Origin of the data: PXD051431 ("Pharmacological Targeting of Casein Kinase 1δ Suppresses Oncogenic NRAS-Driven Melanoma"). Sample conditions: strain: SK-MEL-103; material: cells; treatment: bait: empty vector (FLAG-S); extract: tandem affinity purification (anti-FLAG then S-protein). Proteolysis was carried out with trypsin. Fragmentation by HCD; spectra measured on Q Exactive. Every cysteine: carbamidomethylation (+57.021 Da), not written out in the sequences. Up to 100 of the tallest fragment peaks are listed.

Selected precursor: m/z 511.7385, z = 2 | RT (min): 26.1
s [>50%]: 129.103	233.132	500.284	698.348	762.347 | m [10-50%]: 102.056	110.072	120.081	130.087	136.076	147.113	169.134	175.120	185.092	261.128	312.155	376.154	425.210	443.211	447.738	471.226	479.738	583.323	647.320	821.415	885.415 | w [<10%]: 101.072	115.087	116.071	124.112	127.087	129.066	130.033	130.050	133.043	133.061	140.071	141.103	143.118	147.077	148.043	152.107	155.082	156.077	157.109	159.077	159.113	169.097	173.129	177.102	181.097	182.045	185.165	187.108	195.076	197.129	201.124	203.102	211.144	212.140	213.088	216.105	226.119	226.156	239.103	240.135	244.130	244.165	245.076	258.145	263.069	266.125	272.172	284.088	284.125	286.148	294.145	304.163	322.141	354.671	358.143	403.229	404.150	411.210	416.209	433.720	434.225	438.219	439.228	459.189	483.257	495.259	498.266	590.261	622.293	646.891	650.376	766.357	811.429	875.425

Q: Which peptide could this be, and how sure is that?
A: M[+15.9949]IDM[+15.9949]PVER
Estimated probability: 99%
Also possible: nothing close

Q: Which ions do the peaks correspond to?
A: immonium E = 102.056 | y1-H2O = 157.109 | y1 = 175.120 | b2-CH4SO = 197.129 | a2 = 233.132 | b2 = 261.128 | y2 = 304.163 | b3-CH4SO = 312.155 | b3-H2O = 358.143 | b3 = 376.154 | y3 = 403.229 | y7 2+ = 438.219 | b4-CH4SO = 459.189 | p-CH4SO 2+ = 479.738 | y4-NH3 = 483.257 | y4 = 500.284 | y5-CH4SO = 583.323 | y5 = 647.320 | y6-CH4SO = 698.348 | y6 = 762.347 | y7-CH4SO = 811.429 | y7 = 875.425

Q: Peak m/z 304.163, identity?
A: That peak, m/z 304.163, is y2: the last 2 residues (ER), charge 1+.

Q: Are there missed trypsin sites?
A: No.